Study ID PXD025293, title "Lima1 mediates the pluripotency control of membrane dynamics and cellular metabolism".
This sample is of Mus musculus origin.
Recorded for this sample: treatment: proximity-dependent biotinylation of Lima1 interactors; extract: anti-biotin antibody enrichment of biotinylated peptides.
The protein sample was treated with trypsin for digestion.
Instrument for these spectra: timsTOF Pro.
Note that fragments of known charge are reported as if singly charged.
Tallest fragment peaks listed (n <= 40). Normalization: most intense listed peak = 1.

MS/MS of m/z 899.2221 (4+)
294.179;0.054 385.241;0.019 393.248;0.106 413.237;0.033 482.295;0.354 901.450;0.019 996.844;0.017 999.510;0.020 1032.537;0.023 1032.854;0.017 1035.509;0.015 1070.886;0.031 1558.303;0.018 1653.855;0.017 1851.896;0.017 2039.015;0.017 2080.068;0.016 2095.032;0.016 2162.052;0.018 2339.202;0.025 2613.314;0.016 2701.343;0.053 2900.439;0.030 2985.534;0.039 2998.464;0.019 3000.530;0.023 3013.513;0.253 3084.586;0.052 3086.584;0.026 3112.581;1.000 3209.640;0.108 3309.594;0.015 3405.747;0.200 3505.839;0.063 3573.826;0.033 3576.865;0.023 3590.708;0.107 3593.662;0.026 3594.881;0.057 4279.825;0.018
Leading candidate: IDALSC[Carbamidomethyl]LYVILC[Carbamidomethyl]NHSPQVFHPHVQALVPPVVA - 0.90
Calculated mass: 3592.8687 Da | Explained intensity: 77% | Backbone bonds with an ion: 9 of 31 | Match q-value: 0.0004 | Species: Mus musculus | Residues whose order the peaks leave open: I1-L4, S5-V9, I10-V23, Q24-A25, V31-A32
Ions assigned: y4 (385.24); y5 +P (482.30); b4 (413.24); b9 (1035.51); b23 (2701.34); b25 +QA (2900.44); b26 +L (3013.51); b27 +V (3112.58); b28 +P (3209.64); b29^2 +P (1653.86); b30 +V (3405.75); a26 (2985.53); a27 (3084.59); int VPP (294.18); int VPPV (393.25)